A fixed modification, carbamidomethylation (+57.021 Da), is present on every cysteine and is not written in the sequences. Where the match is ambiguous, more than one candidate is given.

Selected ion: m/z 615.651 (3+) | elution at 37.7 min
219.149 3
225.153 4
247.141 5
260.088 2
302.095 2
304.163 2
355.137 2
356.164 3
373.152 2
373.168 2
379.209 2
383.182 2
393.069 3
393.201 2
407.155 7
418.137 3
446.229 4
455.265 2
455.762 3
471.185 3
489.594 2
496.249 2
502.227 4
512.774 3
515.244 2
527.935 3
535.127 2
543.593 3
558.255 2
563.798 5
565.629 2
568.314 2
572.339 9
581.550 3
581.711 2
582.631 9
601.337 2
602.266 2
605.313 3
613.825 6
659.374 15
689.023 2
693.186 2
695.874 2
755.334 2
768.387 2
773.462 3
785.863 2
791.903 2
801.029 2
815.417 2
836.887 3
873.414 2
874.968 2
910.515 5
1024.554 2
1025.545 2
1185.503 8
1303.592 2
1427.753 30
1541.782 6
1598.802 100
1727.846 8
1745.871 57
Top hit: VFGDSITTDHISPAGSIK (high, 90%)
Modifications: none
Share of listed intensity explained: 61%
Backbone bonds with an ion: 8 of 17
Protein: Aconitate hydratase (acnA, A0A0H3CE29)
Species: Caulobacter vibrioides
Termini: one end was not made by the enzyme
Stretches of unproven order: D4-I6, H10-I11, P13-K18
Marked peaks: 572.339: y6, 659.374: y7, 455.265: y9^2, 1024.554: y10, 512.774: y10^2, 613.825: y12^2, 1541.782: y15, 1598.802: y16, 1745.871: y17, 582.631: y17^3, 247.141: b2, 304.163: b3, 605.313: y12-17^2, 1727.846: y17-18, 219.149: a2, 260.088: internal GDS, 407.155: internal FGDS

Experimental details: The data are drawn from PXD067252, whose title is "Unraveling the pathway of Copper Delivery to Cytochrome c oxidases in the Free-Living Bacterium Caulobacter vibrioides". Taxon: Caulobacter vibrioides NA1000. The sample: strain: NA1000; material: whole cells. The digesting enzyme was trypsin. MS instrument: timsTOF Pro.